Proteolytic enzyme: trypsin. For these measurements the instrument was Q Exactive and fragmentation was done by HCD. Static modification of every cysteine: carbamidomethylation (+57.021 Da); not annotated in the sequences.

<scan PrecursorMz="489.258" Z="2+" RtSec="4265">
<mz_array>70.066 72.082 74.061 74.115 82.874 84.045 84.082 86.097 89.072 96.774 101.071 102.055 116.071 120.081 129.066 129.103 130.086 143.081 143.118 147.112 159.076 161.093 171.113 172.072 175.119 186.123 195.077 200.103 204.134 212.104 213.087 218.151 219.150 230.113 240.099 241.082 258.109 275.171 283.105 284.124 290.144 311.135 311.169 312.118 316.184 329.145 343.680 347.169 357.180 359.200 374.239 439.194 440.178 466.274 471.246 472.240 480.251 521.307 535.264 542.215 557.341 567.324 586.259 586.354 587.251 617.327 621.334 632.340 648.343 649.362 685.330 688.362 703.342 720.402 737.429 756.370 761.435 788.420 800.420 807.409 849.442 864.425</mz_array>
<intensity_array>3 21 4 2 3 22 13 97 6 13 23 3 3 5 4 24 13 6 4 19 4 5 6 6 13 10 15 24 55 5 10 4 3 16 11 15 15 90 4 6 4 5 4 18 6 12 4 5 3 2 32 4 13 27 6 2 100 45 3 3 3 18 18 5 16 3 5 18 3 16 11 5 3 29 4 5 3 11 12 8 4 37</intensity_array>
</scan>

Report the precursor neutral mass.
976.501 Da, calculated as (m/z − 1.00728) × 2.

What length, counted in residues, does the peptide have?
It contains 9 residues.

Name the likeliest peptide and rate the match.
QEAQFVAGK
ID confidence: confident, 99%

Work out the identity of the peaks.
y1 +K 147.112 | y2 +G 204.134 | y3 +A 275.171 | y4 +V 374.239 | y5 +F 521.307 | y6 +Q 649.362 | y7 +A 720.402 | y8 +E 849.442 | b2 +QE 258.109 | b3 +A 329.145 | b6 +QFV 703.342 | y1-H2O 129.103 | y1-NH3 130.086 | y2-H2O 186.123 | y6-NH3 632.340 | b2-H2O 240.099 | b2-NH3 241.082 | b3-H2O 311.135 | b3-NH3 312.118 | b4-H2O 439.194 | b4-NH3 440.178 | b5-H2O 586.259 | b5-NH3 587.251 | b6-H2O 685.330 | b7-H2O 756.370 | a1 101.071 | a2 230.113 | precursor-H2O^2+ 480.251 | int AG 129.066 | int VA-CO 143.118 | int VA 171.113 | int AQ 200.103 | int AQF 347.169 | Imm-V 72.082 | Imm-E-H2O 84.045 | Imm-K-NH3 84.082 | Imm-E 102.055 | Imm-F 120.081

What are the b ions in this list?
b2, b3 and b6.

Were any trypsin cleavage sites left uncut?
Missed sites: 0.

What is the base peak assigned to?
Peak at m/z 480.251, assigned precursor-H2O^2+: the whole peptide after loss of water.

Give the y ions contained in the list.
y1, y2, y3, y4, y5, y6, y7 and y8.